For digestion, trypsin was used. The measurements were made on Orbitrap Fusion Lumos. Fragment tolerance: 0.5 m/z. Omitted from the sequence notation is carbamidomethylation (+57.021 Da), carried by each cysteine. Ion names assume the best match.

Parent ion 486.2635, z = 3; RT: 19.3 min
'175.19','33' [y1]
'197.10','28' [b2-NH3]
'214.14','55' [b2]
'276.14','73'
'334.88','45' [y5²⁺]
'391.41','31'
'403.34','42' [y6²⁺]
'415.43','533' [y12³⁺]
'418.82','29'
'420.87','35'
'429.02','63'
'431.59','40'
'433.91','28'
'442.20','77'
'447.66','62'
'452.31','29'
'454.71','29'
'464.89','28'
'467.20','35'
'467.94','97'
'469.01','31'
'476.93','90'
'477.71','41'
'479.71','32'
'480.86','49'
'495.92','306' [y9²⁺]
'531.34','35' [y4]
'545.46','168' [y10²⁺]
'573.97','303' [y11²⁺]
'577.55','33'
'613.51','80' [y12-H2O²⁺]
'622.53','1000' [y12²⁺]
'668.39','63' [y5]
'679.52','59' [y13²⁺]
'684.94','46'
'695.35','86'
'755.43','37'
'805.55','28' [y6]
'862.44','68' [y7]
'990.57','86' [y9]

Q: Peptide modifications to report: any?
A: No, none.

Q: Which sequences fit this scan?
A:
1. VNPGVGAGHHEKVR	secure